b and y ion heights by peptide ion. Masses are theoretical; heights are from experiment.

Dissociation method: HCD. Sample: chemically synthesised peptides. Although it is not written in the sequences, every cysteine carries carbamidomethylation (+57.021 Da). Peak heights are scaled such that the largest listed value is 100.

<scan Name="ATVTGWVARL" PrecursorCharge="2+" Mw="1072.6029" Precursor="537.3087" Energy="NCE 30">
<mz>132.102 173.092 272.160 288.203 322.698 359.240 373.208 401.732 430.230 451.266 458.309 644.388 701.409 802.457 901.525 1002.573</mz>
<ab>1 19 3 4 2 12 10 5 2 2 23 23 74 100 30 2</ab>
<ion>"y1" "b2" "b3" "y2" "y5(2+)" "y3" "b4" "y7(2+)" "b5" "y8(2+)" "y4" "y5" "y6" "y7" "y8" "y9"</ion>
</scan>

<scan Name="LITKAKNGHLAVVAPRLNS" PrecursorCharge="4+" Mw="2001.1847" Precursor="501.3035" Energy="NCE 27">
<mz>106.050 227.175 293.669 328.223 329.188 359.557 378.722 383.236 416.259 449.282 472.961 482.290 489.278 538.832 557.346 574.351 586.331 592.680 595.040 623.885 630.374 633.055 657.368 673.419 708.938 756.436 855.505</mz>
<ab>8 10 20 2 5 2 1 8 9 4 2 7 3 6 2 33 98 12 2 100 5 15 28 55 6 10 3</ab>
<ion>"y1" "b2" "y5(2+)" "b3" "y6(2+)" "b10(3+)" "y7(2+)" "b11(3+)" "b12(3+)" "b13(3+)" "b14(3+)" "b9(2+)" "y4" "b10(2+)" "b16(3+)" "b11(2+)" "y5" "y17(3+)" "b17(3+)" "b12(2+)" "y18(3+)" "b18(3+)" "y6" "b13(2+)" "b14(2+)" "y7" "y8"</ion>
</scan>

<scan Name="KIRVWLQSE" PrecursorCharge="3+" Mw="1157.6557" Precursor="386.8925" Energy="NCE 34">
<mz>148.060 235.092 342.221 398.287 398.763 462.793 506.309 683.435 796.519 924.578</mz>
<ab>100 48 21 9 57 13 5 28 27 3</ab>
<ion>"y1" "y2" "b5(2+)" "b3" "b6(2+)" "b7(2+)" "b8(2+)" "b5" "b6" "b7"</ion>
</scan>

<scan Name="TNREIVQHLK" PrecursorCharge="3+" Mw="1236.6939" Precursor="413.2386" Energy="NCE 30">
<mz>147.113 199.132 216.098 251.124 260.197 307.666 312.695 372.199 397.256 489.759 501.242 511.809 525.314 568.830 614.326 624.383 713.394 737.467 841.453</mz>
<ab>32 2 3 20 28 3 18 19 50 7 97 10 50 55 100 60 24 2 29</ab>
<ion>"y1" "y3(2+)" "b2" "b4(2+)" "y2" "b5(2+)" "y5(2+)" "b3" "y3" "b8(2+)" "b4" "y8(2+)" "y4" "y9(2+)" "b5" "y5" "b6" "y6" "b7"</ion>
</scan>

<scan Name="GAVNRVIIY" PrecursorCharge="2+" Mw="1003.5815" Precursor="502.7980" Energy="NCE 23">
<mz>129.066 182.081 228.134 295.165 299.177 355.719 408.249 412.261 438.769 474.287 498.278 597.347 663.419 710.431 777.462 823.515 876.530</mz>
<ab>1 52 2 52 4 19 2 17 5 1 4 12 1 100 11 53 4</ab>
<ion>"b2" "y1" "b3" "y2" "b6(2+)" "b7(2+)" "y3" "b8(2+)" "y7(2+)" "y8(2+)" "b5" "b6" "y5" "b7" "y6" "b8" "y7"</ion>
</scan>

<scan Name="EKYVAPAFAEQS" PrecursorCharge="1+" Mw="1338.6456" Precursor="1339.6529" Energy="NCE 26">
<mz>258.145 363.151 421.208 520.277 581.257 591.314 688.366 749.346 759.404 820.384 906.472 919.452 977.509 1082.515 1106.552 1210.610 1234.610</mz>
<ab>2 1 1 2 4 8 2 100 9 37 15 4 17 5 16 2 19</ab>
<ion>"b2" "y3" "b3" "b4" "y5" "b5" "b6" "y7" "b7" "y8" "b8" "y9" "b9" "y10" "b10" "y11" "b11"</ion>
</scan>

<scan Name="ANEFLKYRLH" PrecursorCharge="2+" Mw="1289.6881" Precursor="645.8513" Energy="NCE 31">
<mz>156.077 186.087 269.161 315.130 358.714 415.256 425.262 462.198 488.790 511.775 553.311 568.317 575.282 588.325 610.333 716.420 829.504 866.441 976.573 1022.542 1105.615 1135.626</mz>
<ab>100 37 9 51 4 5 14 18 20 6 17 4 5 48 18 57 42 3 25 8 12 9</ab>
<ion>"y1" "b2" "y2" "b3" "y5(2+)" "y6(2+)" "y3" "b4" "y7(2+)" "b8(2+)" "y8(2+)" "b9(2+)" "b5" "y4" "y9(2+)" "y5" "y6" "b7" "y7" "b8" "y8" "b9"</ion>
</scan>

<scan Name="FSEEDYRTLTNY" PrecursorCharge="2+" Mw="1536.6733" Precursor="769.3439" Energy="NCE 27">
<mz>182.081 235.108 296.124 364.150 397.172 464.196 493.193 510.256 514.720 571.262 587.772 608.220 611.304 621.786 652.294 678.807 695.810 767.405 771.283 927.384 930.468 1028.432 1045.495 1141.516 1174.537 1242.564 1303.580 1356.607 1390.612</mz>
<ab>44 80 87 19 38 2 18 3 11 10 4 18 6 11 5 14 2 58 4 35 99 37 89 100 97 93 86 30 56</ab>
<ion>"y1" "b2" "y2" "b3" "y3" "b7(2+)" "b4" "y4" "b8(2+)" "b9(2+)" "y9(2+)" "b5" "y5" "b10(2+)" "y10(2+)" "b11(2+)" "y11(2+)" "y6" "b6" "b7" "y7" "b8" "y8" "b9" "y9" "b10" "y10" "b11" "y11"</ion>
</scan>

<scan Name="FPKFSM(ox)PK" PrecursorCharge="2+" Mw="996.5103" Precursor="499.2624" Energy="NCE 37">
<mz>147.113 244.166 245.128 304.166 373.223 377.202 391.201 425.728 478.233 520.292 625.301 753.396 850.449</mz>
<ab>10 64 13 1 13 24 11 61 27 3 100 54 14</ab>
<ion>"y1" "y2" "b2" "b5(2+)" "b3" "y6(2+)" "y3" "y7(2+)" "y4" "b4" "y5" "y6" "y7"</ion>
</scan>

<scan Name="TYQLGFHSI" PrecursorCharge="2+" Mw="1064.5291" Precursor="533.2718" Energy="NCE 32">
<mz>110.071 132.102 219.134 265.118 356.193 393.177 503.261 560.283 673.367 801.425</mz>
<ab>43 34 12 58 71 31 12 100 81 51</ab>
<ion>"imm. H" "y1" "y2" "b2" "y3" "b3" "y4" "y5" "y6" "y7"</ion>
</scan>